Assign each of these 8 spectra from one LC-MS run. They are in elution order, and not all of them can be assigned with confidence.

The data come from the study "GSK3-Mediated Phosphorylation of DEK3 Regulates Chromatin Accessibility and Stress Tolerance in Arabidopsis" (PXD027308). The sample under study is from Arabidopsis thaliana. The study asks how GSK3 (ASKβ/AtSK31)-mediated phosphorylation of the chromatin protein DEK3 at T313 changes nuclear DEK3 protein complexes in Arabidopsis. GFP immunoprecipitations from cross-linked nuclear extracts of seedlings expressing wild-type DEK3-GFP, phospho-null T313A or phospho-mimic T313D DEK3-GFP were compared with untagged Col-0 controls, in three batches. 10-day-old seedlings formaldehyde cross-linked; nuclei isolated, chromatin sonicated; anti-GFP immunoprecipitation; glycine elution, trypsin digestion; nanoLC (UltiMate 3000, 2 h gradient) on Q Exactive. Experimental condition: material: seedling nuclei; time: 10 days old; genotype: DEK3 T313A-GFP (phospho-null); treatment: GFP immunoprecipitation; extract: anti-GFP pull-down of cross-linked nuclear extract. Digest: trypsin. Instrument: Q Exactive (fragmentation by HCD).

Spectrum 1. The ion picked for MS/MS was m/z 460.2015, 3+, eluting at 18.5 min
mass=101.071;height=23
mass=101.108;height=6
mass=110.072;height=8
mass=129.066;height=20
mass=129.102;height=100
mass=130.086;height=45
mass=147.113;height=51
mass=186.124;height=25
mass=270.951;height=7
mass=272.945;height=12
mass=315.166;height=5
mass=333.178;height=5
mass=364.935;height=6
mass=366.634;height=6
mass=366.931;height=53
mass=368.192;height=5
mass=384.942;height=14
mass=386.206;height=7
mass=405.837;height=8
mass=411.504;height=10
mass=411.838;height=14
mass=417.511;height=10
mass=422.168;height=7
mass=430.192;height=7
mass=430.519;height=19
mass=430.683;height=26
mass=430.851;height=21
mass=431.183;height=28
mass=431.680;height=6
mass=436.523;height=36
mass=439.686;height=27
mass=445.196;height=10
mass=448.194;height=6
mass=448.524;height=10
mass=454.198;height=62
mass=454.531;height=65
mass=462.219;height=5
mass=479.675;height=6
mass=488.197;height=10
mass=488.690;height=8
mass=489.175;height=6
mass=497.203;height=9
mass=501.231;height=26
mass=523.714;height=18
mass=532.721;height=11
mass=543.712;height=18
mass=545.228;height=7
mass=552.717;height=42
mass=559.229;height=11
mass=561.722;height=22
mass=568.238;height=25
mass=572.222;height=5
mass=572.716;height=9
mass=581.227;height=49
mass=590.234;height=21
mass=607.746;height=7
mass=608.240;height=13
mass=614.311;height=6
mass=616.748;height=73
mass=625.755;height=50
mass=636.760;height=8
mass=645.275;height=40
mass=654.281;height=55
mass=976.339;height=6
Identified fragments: 101.071 = a2 | 101.108 = immonium K | 110.072 = immonium H | 129.066 = b2 | 129.102 = y1-H2O | 130.086 = y1-NH3 | 147.113 = y1 | 186.124 = internal GK | 315.166 = y3-H2O | 333.178 = y3 | 368.192 = b4-H2O | 386.206 = b4 | 430.192 = internal GKED | 430.683 = y7-H2O 2+ | 436.523 = y11 3+ | 439.686 = y7 2+ | 454.198 = parent-H2O 3+ | 454.531 = parent-NH3 3+ | 488.197 = y8-H2O 2+ | 488.690 = y8-NH3 2+ | 497.203 = y8 2+ | 501.231 = b5 | 523.714 = b9 2+ | 552.717 = y9-H2O 2+ | 559.229 = b10 2+ | 561.722 = y9 2+ | 607.746 = b11-H2O 2+ | 608.240 = b11-NH3 2+ | 614.311 = b6 | 616.748 = b11 2+ | 645.275 = y11-H2O 2+ | 654.281 = y11 2+
First choice: AGKEDIQHEADK with a calcium ion in place of two protons (+37.947 Da) (unlocalised)
Match probability: 0.90

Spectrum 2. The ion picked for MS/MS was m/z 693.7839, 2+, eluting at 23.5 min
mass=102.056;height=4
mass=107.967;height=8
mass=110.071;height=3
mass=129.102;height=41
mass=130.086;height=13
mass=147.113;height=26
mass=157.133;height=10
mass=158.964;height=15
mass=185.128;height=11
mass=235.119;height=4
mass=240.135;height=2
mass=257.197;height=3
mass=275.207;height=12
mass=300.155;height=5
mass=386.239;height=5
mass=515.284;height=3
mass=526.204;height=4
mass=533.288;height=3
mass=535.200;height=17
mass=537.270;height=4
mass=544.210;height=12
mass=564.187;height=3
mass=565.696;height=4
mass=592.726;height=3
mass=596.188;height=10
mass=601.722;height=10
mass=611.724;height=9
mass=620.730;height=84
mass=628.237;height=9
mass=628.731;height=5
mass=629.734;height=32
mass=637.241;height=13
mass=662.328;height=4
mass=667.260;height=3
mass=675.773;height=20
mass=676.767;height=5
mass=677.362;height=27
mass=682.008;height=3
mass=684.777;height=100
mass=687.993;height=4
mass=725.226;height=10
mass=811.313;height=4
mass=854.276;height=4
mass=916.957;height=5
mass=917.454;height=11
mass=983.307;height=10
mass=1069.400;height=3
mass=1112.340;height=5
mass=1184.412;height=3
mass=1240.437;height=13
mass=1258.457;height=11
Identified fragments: 102.056 = immonium E | 129.102 = y1-H2O | 130.086 = y1-NH3 | 147.113 = y1 | 157.133 = a2 | 185.128 = b2 | 257.197 = y2-H2O | 275.207 = y2 | 300.155 = b3 | 386.239 = y3-H2O | 515.284 = y4-H2O | 533.288 = y4 | 535.200 = y8-H2O 2+ | 544.210 = y8 2+ | 592.726 = y9-H2O 2+ | 596.188 = b5 | 601.722 = y9 2+ | 611.724 = b10-H2O 2+ | 620.730 = b10 2+ | 628.237 = y10-H2O 2+ | 628.731 = y10-NH3 2+ | 637.241 = y10 2+ | 662.328 = y5 | 684.777 = parent-H2O 2+ | 725.226 = b6 | 854.276 = b7 | 983.307 = b8 | 1069.400 = y8-H2O | 1112.340 = b9 | 1184.412 = y9-H2O | 1240.437 = b10
First choice: LADEEEEEEKK, carrying a calcium ion in place of two protons (+37.947 Da) at an undetermined site
Match probability: 0.90

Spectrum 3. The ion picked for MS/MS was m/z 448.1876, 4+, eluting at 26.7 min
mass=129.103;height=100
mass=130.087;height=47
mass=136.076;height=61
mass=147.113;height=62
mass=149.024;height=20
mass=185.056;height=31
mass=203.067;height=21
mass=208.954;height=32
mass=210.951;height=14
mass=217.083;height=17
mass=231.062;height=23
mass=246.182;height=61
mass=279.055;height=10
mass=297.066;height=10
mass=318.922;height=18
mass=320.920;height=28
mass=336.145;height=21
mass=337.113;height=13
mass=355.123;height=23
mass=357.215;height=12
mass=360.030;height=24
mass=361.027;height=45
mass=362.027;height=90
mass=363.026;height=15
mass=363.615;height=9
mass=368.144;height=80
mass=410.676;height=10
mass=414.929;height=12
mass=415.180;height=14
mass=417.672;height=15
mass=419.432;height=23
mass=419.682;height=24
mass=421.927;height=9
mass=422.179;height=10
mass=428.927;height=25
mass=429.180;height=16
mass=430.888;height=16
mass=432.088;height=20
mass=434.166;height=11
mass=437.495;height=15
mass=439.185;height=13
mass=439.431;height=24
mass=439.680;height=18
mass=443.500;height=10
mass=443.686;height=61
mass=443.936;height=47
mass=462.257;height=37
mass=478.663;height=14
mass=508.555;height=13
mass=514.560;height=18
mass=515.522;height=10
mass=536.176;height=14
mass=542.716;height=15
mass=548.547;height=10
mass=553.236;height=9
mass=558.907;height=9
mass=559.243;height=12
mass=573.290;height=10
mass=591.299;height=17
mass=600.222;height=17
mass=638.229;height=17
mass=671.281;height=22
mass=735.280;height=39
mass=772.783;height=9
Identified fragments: 129.103 = y1-H2O | 130.087 = y1-NH3 | 147.113 = y1 | 203.067 = a2 | 231.062 = b2 | 246.182 = y2 | 357.215 = y3-H2O | 419.432 = y14 4+ | 419.682 = y14 4+ isotope | 443.500 = b11 3+ | 443.686 = parent-H2O 4+ | 443.936 = parent-NH3 4+ | 462.257 = y4 | 478.663 = b8 2+ | 515.522 = b13 3+ | 536.176 = b9 2+ | 548.547 = b14 3+ | 558.907 = y14 3+ | 559.243 = b5 | 573.290 = y5-H2O | 591.299 = y5 | 600.222 = b10 2+ | 772.783 = b13 2+
First choice: DDEKAETEDKESEVK + a calcium ion in place of two protons (+37.947 Da) (site open)
Match probability: 0.90

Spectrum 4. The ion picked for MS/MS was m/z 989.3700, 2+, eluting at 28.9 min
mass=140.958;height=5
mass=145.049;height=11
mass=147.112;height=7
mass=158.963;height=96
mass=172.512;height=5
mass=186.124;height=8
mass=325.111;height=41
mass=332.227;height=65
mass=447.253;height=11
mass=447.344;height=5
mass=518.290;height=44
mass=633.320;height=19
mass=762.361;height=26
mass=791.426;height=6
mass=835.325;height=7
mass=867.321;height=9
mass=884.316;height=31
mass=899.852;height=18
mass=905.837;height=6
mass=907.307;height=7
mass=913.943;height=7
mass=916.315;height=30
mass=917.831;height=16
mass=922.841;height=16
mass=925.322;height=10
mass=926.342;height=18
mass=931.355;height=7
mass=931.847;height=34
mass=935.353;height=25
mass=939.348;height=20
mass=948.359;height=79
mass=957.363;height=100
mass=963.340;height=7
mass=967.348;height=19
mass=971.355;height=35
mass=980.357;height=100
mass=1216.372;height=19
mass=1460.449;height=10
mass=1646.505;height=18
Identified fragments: none
First choice: no reliable match

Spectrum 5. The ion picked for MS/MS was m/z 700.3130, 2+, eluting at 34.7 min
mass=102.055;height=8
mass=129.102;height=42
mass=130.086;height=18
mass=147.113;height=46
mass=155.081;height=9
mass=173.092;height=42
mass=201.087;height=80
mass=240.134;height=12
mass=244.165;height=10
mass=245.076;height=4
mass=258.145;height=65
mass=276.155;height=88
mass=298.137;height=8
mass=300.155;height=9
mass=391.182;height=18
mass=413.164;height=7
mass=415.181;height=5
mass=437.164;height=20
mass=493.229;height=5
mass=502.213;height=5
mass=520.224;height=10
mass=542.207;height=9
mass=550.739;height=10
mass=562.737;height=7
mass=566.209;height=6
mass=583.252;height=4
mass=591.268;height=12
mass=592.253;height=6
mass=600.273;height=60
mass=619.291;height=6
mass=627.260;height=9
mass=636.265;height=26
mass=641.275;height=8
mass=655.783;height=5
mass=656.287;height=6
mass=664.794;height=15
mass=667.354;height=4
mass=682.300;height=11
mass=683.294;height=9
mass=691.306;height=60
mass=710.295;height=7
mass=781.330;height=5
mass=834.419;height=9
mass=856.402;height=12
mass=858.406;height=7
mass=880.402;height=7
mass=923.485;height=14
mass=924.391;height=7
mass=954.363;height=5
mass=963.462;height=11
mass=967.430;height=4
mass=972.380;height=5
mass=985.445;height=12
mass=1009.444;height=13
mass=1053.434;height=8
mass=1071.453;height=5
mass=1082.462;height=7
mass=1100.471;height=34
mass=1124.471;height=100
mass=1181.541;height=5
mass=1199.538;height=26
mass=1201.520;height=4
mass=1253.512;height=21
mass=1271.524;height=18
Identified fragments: 102.055 = immonium E | 129.102 = y1-H2O | 130.086 = y1-NH3 | 147.113 = y1 | 173.092 = a2 | 201.087 = b2 | 245.076 = internal ED | 258.145 = y2-H2O | 276.155 = y2 | 300.155 = b3 | 391.182 = y3 | 437.164 = b4 | 502.213 = y4-H2O | 520.224 = y4 | 550.739 = y9 2+ | 562.737 = b10 2+ | 566.209 = b5 | 591.268 = y10-H2O 2+ | 600.273 = y10 2+ | 619.291 = y5 | 627.260 = b11 2+ | 655.783 = y11-H2O 2+ | 656.287 = y11-NH3 2+ | 664.794 = y11 2+ | 691.306 = parent-H2O 2+ | 781.330 = b7 | 834.419 = y7 | 880.402 = b8 | 963.462 = y8 | 1009.444 = b9 | 1082.462 = y9-H2O | 1100.471 = y9 | 1124.471 = b10 | 1199.538 = y10 | 1253.512 = b11
First choice: AEVDESKVEDEK with a sodium ion in place of a proton (+21.982 Da); the site is not settled
Match probability: 0.90

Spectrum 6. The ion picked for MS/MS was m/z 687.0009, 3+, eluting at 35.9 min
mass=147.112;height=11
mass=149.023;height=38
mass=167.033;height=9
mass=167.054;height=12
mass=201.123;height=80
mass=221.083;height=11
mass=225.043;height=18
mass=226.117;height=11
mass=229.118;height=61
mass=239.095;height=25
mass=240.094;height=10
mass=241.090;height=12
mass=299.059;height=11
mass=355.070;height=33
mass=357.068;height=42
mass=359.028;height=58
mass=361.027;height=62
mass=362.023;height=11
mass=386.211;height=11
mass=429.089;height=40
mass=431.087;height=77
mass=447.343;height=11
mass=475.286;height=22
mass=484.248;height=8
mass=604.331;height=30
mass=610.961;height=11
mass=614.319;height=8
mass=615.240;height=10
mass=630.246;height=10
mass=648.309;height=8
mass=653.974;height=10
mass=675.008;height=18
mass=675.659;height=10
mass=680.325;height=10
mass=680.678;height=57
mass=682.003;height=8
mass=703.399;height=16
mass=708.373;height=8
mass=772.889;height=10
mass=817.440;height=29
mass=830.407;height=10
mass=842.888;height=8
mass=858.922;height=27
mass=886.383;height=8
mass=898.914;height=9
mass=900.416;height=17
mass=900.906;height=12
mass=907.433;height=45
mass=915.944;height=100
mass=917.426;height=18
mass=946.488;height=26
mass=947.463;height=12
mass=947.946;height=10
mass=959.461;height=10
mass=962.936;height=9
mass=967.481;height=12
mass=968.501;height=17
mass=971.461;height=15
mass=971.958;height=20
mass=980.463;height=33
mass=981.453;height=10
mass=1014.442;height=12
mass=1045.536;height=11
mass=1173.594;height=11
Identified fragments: 147.112 = y1 | 201.123 = a2 | 229.118 = b2 | 475.286 = y4 | 604.331 = y5 | 610.961 = y16 3+ | 653.974 = y17 3+ | 703.399 = y6 | 708.373 = y12 2+ | 772.889 = y13 2+ | 817.440 = y7 | 830.407 = y14 2+ | 858.922 = y15 2+ | 886.383 = b8 | 907.433 = y16-NH3 2+ | 915.944 = y16 2+ | 946.488 = y8 | 947.946 = b17-H2O 2+ | 971.461 = y17-H2O 2+ | 971.958 = y17-NH3 2+ | 980.463 = y17 2+ | 1014.442 = b9 | 1045.536 = y9 | 1173.594 = y10
First choice: VENGDENKQVENVEGK[Methyl]EK
Match probability: 0.45
Close rivals: VENGDENKQVENVEGKE[Methyl]K [0.45]; something unlisted [0.10]

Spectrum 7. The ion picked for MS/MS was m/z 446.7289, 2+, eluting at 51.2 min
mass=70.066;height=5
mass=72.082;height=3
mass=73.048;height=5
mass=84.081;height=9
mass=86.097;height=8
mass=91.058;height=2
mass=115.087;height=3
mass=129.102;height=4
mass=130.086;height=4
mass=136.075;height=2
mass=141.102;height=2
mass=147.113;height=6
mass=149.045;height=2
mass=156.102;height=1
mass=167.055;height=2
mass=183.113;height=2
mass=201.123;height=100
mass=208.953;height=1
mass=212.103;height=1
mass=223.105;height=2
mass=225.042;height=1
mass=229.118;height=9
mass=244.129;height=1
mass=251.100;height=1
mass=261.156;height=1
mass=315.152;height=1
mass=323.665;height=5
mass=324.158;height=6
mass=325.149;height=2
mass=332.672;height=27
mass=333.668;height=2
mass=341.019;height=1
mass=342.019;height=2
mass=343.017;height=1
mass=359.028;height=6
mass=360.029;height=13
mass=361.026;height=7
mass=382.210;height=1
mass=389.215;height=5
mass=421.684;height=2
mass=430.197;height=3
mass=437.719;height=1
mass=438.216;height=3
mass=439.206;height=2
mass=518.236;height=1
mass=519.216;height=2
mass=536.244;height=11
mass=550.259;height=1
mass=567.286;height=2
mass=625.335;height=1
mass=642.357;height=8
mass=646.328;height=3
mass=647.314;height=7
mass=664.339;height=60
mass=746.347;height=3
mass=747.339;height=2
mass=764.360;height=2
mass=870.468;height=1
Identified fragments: none
First choice: no reliable match

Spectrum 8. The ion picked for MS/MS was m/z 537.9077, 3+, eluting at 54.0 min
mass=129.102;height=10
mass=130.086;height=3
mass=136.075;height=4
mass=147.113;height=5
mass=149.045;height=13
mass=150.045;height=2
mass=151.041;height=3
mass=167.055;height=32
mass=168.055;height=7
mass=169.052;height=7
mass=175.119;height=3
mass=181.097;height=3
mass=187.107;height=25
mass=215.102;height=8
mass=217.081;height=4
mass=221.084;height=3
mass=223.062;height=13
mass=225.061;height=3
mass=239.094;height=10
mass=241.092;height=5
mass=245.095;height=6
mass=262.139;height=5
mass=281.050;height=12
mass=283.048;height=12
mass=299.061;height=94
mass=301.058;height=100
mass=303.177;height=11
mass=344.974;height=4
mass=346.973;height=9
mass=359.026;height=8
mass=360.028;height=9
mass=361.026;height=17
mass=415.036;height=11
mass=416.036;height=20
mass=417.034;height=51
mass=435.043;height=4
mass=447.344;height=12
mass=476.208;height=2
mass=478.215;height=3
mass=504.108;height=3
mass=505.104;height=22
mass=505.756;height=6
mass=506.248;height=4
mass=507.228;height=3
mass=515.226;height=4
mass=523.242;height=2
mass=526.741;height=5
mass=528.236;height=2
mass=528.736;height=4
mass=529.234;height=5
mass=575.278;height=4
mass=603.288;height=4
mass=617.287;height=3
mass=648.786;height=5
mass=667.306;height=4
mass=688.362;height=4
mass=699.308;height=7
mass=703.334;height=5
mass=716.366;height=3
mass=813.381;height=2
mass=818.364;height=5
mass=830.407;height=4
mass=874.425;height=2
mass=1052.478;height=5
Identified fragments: 129.102 = y1-H2O | 130.086 = y1-NH3 | 147.113 = y1 | 187.107 = a2 | 215.102 = b2 | 478.215 = y8 2+ | 526.741 = y9 2+ | 648.786 = y11 2+ | 667.306 = y12-CH4SO 2+ | 699.308 = y12 2+ | 703.334 = y6 | 818.364 = y7 | 1052.478 = y9
First choice: DVTPM[+15.9949]PHN[+0.9840]GC[+45.9877]RPPK
Match probability: 0.85
Close rivals: something unlisted [0.15]